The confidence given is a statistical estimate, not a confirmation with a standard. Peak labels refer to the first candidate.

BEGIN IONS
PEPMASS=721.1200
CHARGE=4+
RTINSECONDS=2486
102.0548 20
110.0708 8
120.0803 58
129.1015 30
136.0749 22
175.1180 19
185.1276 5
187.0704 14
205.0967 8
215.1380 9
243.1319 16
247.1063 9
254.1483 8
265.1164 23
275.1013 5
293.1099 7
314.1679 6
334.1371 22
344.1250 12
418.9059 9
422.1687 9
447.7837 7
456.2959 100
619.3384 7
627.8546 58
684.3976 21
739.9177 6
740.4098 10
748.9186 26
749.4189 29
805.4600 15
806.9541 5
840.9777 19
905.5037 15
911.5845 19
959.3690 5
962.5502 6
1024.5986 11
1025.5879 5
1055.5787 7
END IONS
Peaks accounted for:
y(1) +R 175.12
y(7) 911.58
y(7)++ 456.30
y(10)++ +PMD 627.85
y(10)+++ 418.91
y(11)++ +L 684.40
y(12)++ +E 748.92
y(13)++ +I 805.46
y(14)++ +A 840.98
y(15)++ +E 905.50
b(2) +EY 293.11
b(8) 959.37
y(7)-NH3++ 447.78
y(10)-NH3++ 619.34
y(12)-H2O++ 739.92
y(12)-NH3++ 740.41
b(2)-H2O 275.10
b(3)-H2O 422.17
a(1) 102.05
a(2) 265.12
int(AI) 185.13
int(GE) 187.07
int(FG) 205.10
int(EI-CO) 215.14
int(EI) 243.13
int(IEA) 314.17
int(FGE) 334.14
int(PMD) 344.13
Imm-F 120.08
Imm-Y 136.07
y(12)++ M+1 749.42
Call: EYFGEFGEIEAIELPMDPKLNKRR
Confidence: 90%
Elemental formula: C130H201N33O39S
Theoretical neutral mass: 2880.4480 Da
Precursor mass error: +1.0 ppm
Share of listed intensity explained: 87%
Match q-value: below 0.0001
Source protein: Heterogeneous nuclear ribonucleoprotein A/B (HNRNPAB, Q99729)
Location: 172-195
Order not fixed by the main ion series: E1-Y2, F3-E8, P15-D17, P18-R23

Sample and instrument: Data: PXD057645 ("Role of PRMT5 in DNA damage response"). Organism(s): Homo sapiens. Proteolysis was carried out with trypsin. MS2 spectra: HCD, acquired on Orbitrap Exploris 240.